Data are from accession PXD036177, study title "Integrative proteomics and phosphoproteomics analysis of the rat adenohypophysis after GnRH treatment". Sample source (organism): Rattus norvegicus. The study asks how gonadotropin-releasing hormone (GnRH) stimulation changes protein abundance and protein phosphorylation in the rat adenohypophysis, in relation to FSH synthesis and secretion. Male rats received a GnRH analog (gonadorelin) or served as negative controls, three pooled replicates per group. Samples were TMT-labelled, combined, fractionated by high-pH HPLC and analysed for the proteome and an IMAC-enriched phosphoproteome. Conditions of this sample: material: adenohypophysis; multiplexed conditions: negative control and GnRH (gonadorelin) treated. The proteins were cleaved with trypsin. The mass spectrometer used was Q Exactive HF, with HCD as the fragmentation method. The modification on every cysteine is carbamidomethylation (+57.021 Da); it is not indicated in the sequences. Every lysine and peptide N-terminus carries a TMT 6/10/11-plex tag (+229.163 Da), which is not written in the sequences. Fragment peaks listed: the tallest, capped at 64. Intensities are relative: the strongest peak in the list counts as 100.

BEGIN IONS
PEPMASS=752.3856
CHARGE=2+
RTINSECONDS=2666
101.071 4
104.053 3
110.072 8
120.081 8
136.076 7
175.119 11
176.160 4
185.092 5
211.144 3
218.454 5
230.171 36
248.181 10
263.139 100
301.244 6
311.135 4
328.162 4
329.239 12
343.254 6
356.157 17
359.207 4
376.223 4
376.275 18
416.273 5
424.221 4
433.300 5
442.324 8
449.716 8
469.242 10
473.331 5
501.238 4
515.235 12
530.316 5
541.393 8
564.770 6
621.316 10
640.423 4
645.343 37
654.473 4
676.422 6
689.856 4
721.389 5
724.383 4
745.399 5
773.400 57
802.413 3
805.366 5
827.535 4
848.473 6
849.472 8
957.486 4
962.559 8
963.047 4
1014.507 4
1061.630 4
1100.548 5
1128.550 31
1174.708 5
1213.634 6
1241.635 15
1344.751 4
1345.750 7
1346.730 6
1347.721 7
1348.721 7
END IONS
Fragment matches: 263.139 is y2, 773.400 is b5, 645.343 is b4, 230.171 is cleaved tag, 1128.550 is b9, 356.157 is internal PSGN, 1241.635 is b10, 469.242 is internal PSGNL, 120.081 is imm. F, 1213.634 is a10, 1100.548 is a9, 530.316 is b3, 416.273 is b2, 185.092 is internal PS, 1014.507 is b8, 101.071 is imm. Q, 376.223 is y3, 957.486 is b7, 211.144 is internal LP
Peptide matches: {"SVNDQPSGNLPF": "confident"}
PTMs: only the fixed ones | Molecular formula: C63[13C]4H103N16[15N]O22 | Theoretical neutral mass: 1502.7568 Da | Mass error: -0.1 ppm | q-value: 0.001 | Peptide ends: one end was not made by the enzyme | Order not fixed by the main ion series: S1-V2, P6-S7, P11-F12